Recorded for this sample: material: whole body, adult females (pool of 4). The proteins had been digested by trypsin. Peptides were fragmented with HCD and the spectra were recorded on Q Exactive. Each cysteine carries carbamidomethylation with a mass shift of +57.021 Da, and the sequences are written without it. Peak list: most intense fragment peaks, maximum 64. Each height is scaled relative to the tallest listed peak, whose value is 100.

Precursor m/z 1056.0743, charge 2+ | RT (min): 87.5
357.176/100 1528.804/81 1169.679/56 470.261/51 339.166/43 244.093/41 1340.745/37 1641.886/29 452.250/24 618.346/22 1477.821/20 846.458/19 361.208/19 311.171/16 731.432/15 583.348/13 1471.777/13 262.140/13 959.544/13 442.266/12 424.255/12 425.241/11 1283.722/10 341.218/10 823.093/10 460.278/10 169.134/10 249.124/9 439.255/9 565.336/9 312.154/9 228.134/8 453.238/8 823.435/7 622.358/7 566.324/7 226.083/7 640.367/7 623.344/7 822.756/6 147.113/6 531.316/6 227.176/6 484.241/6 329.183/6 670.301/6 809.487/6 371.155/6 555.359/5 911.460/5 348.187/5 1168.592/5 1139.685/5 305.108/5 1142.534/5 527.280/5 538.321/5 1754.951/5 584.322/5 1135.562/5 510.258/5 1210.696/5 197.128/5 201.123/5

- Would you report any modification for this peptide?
  No.

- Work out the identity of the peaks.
  147.113: y1, 201.123: int. IS, 226.083: b2-H2O, 227.176: int. LL, 228.134: int. NL, 244.093: b2, 262.140: y2, 329.183: a3, 339.166: b3-H2O, 341.218: int. NLL, 357.176: b3, 361.208: y3, 439.255: int. PLLD, 442.266: y4-H2O, 452.250: b4-H2O, 453.238: b4-NH3, 460.278: y4, 470.261: b4, 531.316: y5, 565.336: b5-H2O, 566.324: b5-NH3, 583.348: b5, 618.346: y6, 622.358: b6-H2O, 623.344: b6-NH3, 640.367: b6, 731.432: y7, 846.458: y8, 959.544: y9, 1169.679: y11, 1283.722: y12, 1340.745: y13, 1471.777: y14, 1528.804: y15, 1641.886: y16

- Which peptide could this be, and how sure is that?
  {"ENLLIGMGNPLLDISAVVDK": "99%"}

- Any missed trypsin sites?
  Missed cleavages: none.